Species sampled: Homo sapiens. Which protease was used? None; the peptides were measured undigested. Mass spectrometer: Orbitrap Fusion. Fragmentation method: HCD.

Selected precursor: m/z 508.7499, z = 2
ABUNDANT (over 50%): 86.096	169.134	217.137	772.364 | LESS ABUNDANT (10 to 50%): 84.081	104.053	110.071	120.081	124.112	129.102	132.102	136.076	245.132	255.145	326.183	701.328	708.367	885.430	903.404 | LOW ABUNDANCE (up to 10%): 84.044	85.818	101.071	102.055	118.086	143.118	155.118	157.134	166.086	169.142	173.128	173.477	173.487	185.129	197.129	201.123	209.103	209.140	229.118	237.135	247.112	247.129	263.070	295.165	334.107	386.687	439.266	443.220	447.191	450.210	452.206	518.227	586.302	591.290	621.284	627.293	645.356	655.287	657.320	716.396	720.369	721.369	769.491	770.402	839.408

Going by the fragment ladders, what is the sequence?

A precursor at m/z 508.7499 with charge 2+ means a neutral mass of 1015.485 Da.

y ions in order from the C-terminus, measured from water plus a proton (19.018):
y1 118.086: +99.068 = V
y2 255.145: +137.059 = H
y3 326.183: +71.038 = A
y4 439.266: +113.083 = L/I
y5 586.302: +147.036 = M(+15.99)
y6 701.328: +115.026 = D
y7 772.364: +71.036 = A
y8 903.404: +131.040 = M
Final y -> MH+: 113.09 = L/I

matched_peptide = LMADM(+15.99)LAHV; calculated_mass = 1015.483 Da. The mass differences alone cannot distinguish L from I.

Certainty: high, 99%
Peak labels:
  86.096 immonium L/I
  104.053 immonium M
  110.071 immonium H
  118.086 y1
  157.134 LA-CO internal
  185.129 LA internal
  209.103 AH internal
  217.137 a2
  237.135 y2-H2O
  245.132 b2
  255.145 y2
  263.070 DM(+15.99) internal
  326.183 y3
  334.107 ADM(+15.99) internal
  386.687 y7++
  439.266 y4
  447.191 ADM(+15.99)L internal
  450.210 b8++
  452.206 y8++
  586.302 y5
  701.328 y6
  708.367 y7-CH4SO
  772.364 y7
  839.408 y8-CH4SO
  903.404 y8